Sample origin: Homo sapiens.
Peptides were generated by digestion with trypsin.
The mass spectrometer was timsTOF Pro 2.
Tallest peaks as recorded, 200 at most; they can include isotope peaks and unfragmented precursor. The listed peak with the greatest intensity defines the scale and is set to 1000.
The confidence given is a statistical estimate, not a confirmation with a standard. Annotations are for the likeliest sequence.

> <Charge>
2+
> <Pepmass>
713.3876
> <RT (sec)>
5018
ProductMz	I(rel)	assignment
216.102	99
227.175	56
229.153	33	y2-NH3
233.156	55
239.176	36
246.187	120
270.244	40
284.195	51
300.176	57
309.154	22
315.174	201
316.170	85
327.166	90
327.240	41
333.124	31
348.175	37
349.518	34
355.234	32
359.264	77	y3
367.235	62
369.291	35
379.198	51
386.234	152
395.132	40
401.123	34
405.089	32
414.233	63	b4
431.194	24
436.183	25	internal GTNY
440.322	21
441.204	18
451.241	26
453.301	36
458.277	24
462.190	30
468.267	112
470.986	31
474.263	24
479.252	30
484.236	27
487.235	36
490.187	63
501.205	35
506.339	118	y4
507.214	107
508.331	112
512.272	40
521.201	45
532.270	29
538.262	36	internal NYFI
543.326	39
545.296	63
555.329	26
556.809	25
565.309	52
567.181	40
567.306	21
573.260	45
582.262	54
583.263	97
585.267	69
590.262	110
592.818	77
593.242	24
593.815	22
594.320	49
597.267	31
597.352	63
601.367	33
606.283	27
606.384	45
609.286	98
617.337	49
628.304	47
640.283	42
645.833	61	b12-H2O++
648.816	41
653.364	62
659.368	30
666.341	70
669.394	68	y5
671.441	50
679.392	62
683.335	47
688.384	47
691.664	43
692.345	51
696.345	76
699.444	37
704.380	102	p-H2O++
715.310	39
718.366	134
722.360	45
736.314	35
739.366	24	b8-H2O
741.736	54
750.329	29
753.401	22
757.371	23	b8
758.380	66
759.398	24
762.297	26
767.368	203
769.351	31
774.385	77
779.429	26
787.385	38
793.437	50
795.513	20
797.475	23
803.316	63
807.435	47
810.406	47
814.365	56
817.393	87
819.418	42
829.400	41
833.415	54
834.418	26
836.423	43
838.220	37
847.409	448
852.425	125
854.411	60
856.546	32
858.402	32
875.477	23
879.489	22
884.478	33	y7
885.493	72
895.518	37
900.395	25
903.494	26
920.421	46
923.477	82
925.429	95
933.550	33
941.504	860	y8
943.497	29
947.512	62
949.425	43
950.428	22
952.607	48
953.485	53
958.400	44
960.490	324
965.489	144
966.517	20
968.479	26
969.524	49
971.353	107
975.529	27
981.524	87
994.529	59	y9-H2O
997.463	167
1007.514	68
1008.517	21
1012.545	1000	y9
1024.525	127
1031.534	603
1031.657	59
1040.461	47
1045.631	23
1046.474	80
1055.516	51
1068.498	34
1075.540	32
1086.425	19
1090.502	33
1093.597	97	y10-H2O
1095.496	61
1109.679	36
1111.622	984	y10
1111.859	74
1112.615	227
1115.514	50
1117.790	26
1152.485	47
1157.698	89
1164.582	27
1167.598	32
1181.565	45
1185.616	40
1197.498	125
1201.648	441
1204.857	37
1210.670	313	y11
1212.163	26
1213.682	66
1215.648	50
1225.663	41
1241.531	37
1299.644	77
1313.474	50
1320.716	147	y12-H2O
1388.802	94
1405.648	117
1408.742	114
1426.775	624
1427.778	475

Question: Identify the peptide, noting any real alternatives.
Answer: {"SQVVAGTNYFIKV": "very strong, 99%"}

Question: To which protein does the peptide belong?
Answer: Cystatin-B (CSTB, P04080), residues 45 to 57.

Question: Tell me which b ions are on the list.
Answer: b4 and b8.